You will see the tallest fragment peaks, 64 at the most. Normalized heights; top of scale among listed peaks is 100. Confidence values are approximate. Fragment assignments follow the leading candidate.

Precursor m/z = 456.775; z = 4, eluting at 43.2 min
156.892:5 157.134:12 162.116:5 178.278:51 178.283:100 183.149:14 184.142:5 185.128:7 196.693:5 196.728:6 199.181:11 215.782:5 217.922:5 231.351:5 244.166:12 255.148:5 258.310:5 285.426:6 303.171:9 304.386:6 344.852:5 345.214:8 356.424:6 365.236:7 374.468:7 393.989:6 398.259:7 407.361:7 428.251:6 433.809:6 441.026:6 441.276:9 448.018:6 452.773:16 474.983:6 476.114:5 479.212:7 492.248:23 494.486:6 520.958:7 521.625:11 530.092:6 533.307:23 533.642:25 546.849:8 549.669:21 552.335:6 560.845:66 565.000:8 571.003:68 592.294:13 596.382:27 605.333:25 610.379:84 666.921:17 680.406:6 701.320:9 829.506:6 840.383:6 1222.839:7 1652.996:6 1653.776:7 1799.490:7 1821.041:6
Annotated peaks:
m/z 244.166: y2
m/z 345.214: y3
m/z 492.248: y4
m/z 605.333: y5
m/z 303.171: y5++
m/z 533.307: y13+++
m/z 571.003: y14+++
m/z 560.845: b9++
m/z 610.379: b10++
m/z 666.921: b11++
m/z 428.251: y4-CH4SO
m/z 552.335: b9-NH3++
m/z 199.181: a2
m/z 533.642: y13+++ 13C
Interpretation: LLREEIRPLVIM(ox)TPK
Reliability: 99%
Mods: oxidation on M12
Formula: C82H146N22O22S
Calculated mass: 1823.0703 Da
Share of listed intensity explained: 43%
Bonds covered: 7 of 14
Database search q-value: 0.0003
Protein's organism: Bacillus subtilis
Precursor neutral mass: 1823.071 Da
Residues the ladder does not order: R3-L9, P14-K15

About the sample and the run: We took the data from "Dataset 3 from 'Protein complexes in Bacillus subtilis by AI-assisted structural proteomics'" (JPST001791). Origin (species): Bacillus subtilis subsp. subtilis str. 168. The sample: strain: 168; material: cells, soluble proteome; treatment: in-cell crosslinking with DSSO; extract: crosslinked peptides enriched by cation exchange and size exclusion chromatography. Protease used: trypsin. Note that the instrument was Orbitrap Fusion Lumos.